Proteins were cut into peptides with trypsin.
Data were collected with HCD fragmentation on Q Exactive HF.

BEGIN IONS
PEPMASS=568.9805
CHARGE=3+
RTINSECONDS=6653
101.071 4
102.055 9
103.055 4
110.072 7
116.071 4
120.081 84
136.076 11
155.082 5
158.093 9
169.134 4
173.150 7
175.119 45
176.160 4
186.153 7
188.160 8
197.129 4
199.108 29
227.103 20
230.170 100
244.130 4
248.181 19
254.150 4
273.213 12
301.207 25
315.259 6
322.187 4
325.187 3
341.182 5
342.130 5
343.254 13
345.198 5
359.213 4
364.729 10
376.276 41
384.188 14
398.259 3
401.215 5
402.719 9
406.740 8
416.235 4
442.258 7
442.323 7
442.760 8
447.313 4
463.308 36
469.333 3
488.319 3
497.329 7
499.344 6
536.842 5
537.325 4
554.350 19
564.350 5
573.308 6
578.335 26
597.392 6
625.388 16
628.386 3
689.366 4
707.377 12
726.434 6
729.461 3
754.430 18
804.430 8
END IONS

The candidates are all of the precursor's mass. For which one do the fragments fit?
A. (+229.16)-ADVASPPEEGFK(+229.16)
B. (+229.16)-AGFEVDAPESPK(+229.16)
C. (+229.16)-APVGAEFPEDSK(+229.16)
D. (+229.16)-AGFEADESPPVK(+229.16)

C. Series b and y, matched ions: 3 for A, 2 for B, 12 for C and 2 for D.

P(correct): 0.99
Annotated peaks: 102.06 imm. E | 120.08 imm. F | 169.13 int PV-28 | 197.13 int PV | 199.11 int PE-28 | 227.10 int PE | 230.17 tag ion | 254.15 int PVG | 273.21 a(1) | 301.21 b(1) | 325.19 int PVGA | 342.13 int PED | 376.28 y(1) | 398.26 b(2) | 402.72 y(5)^2 | 463.31 y(2) | 469.33 a(3) | 497.33 b(3) | 554.35 b(4) | 578.34 y(3) | 597.39 a(5) | 625.39 b(5) | 689.37 y(4)-18 | 707.38 y(4) | 726.43 a(6) | 754.43 b(6) | 804.43 y(5)